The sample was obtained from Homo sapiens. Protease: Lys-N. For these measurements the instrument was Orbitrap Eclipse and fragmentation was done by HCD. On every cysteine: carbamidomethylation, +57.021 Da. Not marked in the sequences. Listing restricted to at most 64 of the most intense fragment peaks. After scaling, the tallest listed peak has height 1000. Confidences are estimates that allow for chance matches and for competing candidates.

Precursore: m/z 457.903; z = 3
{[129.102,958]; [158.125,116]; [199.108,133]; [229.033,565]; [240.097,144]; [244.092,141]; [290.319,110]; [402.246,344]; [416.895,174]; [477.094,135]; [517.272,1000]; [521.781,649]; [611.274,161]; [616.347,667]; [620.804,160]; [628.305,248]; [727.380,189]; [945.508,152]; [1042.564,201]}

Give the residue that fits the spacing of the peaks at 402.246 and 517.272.
That is a gap of 115.026, so it matches aspartate (D) (residue mass 115.027).

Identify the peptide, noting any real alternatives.
* KQQQDQVDRNI, probability 0.99

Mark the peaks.
internal QD: 244.09
y3+: 402.25
y4+: 517.27
b5-NH3+: 611.27
y5+: 616.35
b10++: 620.80
b5+: 628.31
y6-NH3+: 727.38

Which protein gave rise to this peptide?
Non-POU domain-containing octamer-binding protein (NONO, Q15233), residues 279 to 289.

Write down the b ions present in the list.
b5 and b10.

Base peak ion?
m/z 517.272 is due to y4+, that is, the last 4 residues (DRNI), charge 1+.